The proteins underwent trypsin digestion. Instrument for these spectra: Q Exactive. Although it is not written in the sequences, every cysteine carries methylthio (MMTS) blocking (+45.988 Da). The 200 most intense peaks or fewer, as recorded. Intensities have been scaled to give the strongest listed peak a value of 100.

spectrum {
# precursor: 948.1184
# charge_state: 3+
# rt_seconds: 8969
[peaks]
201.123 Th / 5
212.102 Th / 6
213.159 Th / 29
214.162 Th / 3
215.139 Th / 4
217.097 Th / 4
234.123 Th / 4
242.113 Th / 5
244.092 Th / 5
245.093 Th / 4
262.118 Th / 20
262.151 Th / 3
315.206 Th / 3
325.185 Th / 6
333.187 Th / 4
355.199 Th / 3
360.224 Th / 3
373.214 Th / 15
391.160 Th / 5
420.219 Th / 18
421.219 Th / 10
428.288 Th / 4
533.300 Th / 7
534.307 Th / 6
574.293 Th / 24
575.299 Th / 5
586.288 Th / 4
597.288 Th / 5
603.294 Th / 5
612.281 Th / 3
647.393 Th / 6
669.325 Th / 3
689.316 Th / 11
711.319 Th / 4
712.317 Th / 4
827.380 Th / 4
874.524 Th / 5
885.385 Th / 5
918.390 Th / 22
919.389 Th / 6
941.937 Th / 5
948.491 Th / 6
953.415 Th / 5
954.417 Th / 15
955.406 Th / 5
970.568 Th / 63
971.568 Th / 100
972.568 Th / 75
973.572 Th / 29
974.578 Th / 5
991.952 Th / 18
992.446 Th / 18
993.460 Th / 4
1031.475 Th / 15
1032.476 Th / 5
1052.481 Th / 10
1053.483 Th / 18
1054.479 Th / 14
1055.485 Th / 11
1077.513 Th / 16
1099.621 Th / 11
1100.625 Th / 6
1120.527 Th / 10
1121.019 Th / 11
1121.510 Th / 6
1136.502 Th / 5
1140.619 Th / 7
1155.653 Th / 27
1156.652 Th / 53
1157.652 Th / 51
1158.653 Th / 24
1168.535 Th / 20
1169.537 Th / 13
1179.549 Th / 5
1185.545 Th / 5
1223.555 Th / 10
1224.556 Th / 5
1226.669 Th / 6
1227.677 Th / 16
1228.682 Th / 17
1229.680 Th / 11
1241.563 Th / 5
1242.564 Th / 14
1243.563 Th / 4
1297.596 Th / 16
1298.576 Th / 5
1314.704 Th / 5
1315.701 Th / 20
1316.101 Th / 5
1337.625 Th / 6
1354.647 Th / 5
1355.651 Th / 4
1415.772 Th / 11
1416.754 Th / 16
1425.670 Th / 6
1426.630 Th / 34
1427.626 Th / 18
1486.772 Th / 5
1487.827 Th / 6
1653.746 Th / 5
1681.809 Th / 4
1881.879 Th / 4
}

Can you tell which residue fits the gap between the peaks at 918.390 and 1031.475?
Difference 113.085, in line with leucine or isoleucine (L/I) (residue mass 113.084).

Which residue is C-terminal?
Residue: arginine (R).

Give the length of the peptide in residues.
Length: 25 residues.

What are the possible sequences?
LVFNESGITLDNIEEHLNDDSNPTR (confidence 99%)

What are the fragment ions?
213.159 -> b2; 214.162 -> b2+i; 360.224 -> b3; 373.214 -> y3; 391.160 -> FNE internal; 574.293 -> y5; 575.299 -> y5+i; 586.288 -> b5-NH3; 689.316 -> y6; 827.380 -> y14²⁺; 918.390 -> y8; 919.389 -> y8+i; 991.952 -> y17²⁺; 992.446 -> y17²⁺+i; 1031.475 -> y9; 1032.476 -> y9+i; 1077.513 -> b19²⁺; 1120.527 -> y20²⁺; 1168.535 -> y10; 1169.537 -> y10+i; 1297.596 -> y11; 1416.754 -> b13; 1426.630 -> y12; 1427.626 -> y12+i; 1653.746 -> y14; 1881.879 -> y16